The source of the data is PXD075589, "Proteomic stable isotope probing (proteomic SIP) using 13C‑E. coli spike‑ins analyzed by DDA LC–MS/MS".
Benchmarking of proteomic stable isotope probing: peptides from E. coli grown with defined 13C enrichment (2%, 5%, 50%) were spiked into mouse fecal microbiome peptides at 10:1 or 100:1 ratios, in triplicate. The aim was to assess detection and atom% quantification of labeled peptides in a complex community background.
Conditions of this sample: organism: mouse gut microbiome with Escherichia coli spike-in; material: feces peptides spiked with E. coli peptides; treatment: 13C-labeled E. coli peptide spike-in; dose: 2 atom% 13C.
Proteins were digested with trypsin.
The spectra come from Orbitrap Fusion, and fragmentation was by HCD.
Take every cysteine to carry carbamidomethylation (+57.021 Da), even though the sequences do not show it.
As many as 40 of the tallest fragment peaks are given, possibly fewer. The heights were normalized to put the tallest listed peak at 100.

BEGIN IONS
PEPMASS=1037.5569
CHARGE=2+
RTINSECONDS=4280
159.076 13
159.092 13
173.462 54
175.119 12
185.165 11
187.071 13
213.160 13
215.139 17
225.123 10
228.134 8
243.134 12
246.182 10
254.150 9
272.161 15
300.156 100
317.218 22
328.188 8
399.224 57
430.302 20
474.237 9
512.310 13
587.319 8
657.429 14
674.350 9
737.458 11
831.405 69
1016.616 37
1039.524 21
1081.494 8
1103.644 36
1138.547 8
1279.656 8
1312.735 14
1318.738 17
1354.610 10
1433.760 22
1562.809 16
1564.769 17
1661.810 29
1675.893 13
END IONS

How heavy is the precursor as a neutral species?
From (m/z − 1.00728) × 2 we get 2073.099 Da.

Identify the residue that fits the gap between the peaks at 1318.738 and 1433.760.
Gap: 115.022 | Match: aspartate (D) | Residue mass: 115.027

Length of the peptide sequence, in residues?
The peptide is 19 residues long.

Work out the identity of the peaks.
246.182,y2+
317.218,y3+
430.302,y4+
657.429,y6+
1016.616,y9+
1103.644,y10+
1318.738,y12+
1433.760,y13+
1562.809,y14+
1675.893,y15+
187.071,b2+
300.156,b3+
399.224,b4+
512.310,b5+
159.076,a2+
272.161,a3+
185.165,internal IV-CO
213.160,internal IV
215.139,internal LE-CO
225.123,internal LE-H2O
228.134,internal NI
243.134,internal LE
474.237,internal PYVN
587.319,internal PYVNI

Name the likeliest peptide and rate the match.
1. DAIVLEDSQSPYVNIIAVK, probability 0.99

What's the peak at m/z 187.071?
Assignment for m/z 187.071: b2+, i.e. the first 2 residues (DA), charge 1+.